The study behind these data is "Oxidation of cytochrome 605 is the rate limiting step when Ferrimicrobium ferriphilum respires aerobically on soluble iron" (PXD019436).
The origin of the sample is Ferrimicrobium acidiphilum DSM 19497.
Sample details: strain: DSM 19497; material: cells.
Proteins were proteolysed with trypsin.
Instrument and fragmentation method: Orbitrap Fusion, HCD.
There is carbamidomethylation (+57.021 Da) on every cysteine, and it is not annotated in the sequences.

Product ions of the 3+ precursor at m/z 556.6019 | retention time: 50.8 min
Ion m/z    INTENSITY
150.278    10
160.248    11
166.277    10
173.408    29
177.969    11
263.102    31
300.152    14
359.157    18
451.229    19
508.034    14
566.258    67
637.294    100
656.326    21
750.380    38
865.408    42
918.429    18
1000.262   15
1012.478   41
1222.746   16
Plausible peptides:
* ADLADAVFDLADEFR: 99%
PTMs: none | Matched intensity: 74% | Bond coverage: 7 of 14 | Precursor neutral mass: 1666.784 Da
Fragment matches:
637.294 → y(5)
566.258 → y(4)
865.408 → y(7)
1012.478 → y(8)
750.380 → y(6)
263.102 → internal FD
656.326 → b(7)
451.229 → y(3)
918.429 → b(9)
300.152 → b(3)